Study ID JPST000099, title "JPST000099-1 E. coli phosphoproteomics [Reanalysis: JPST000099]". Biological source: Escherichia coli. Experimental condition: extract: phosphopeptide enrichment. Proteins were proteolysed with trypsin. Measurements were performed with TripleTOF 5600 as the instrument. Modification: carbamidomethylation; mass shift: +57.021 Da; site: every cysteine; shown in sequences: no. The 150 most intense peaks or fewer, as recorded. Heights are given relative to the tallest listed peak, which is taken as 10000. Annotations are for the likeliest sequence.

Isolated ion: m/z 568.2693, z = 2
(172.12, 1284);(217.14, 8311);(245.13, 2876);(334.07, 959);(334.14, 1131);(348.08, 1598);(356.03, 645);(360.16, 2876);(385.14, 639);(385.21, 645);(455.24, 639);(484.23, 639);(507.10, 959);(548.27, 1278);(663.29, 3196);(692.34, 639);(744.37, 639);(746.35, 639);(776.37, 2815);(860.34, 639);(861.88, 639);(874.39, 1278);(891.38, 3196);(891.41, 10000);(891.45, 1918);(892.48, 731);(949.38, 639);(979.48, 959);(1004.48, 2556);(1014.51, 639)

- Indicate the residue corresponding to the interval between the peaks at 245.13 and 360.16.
  Delta = 115.03; match: aspartate (D) (residue mass 115.03).

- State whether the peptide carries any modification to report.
  None.

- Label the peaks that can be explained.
  217.14 (a2), 245.13 (b2), 360.16 (b3), 455.24 (b4-H2O), 548.27 (y5), 663.29 (y6), 746.35 (b7), 776.37 (y7), 874.39 (y8-NH3), 891.41 (y8), 1004.48 (y9)

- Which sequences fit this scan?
  MIDLDGTENK
Match confidence: 0.99

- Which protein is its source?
  Enolase (eno, P0A6Q1), residues 94 to 103.

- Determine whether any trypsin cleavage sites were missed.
  None.

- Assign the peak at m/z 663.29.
  Ion: y6. m/z: 663.29. Corresponds to the last 6 residues (DGTENK), charge 1+.

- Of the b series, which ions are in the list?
  b2, b3 and b7.